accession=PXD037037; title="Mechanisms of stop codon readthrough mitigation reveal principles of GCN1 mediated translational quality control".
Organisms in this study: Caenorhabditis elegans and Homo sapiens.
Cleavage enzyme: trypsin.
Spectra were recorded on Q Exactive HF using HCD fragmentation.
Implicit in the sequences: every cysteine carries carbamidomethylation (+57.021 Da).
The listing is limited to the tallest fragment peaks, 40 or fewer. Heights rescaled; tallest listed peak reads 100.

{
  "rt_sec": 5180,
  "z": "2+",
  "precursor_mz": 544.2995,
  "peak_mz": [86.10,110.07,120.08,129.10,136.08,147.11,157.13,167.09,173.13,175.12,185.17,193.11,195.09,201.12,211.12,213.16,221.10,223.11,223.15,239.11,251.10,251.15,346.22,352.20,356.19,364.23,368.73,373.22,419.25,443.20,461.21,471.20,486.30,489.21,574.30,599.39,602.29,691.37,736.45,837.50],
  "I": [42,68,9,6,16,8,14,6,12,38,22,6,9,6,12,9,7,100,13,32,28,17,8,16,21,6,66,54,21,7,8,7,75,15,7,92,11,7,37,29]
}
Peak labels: 86.10 Imm-L/I, 110.07 Imm-H, 136.08 Imm-Y, 175.12 y1, 211.12 internal TH-CO, 221.10 internal TH-H2O, 223.11 a2, 223.15 internal HL-CO, 239.11 internal TH, 251.10 b2, 251.15 internal HL, 352.20 internal THL, 356.19 y3-NH3, 364.23 internal HLL, 368.73 y6^2+, 373.22 y3, 419.25 y7^2+, 461.21 a4, 471.20 b4-H2O, 486.30 y4, 489.21 b4, 574.30 a5, 599.39 y5, 602.29 b5, 736.45 y6, 837.50 y7
Plausible peptides: {"SYTHLLPTR": "99%"}
Modified residues: none; Formula: C49H78N14O14; Calculated monoisotopic mass: 1086.5822 Da; Error: +2.1 ppm; Bond coverage: 6 of 8; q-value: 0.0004; Stretches of unproven order: S1-Y2, P7-T8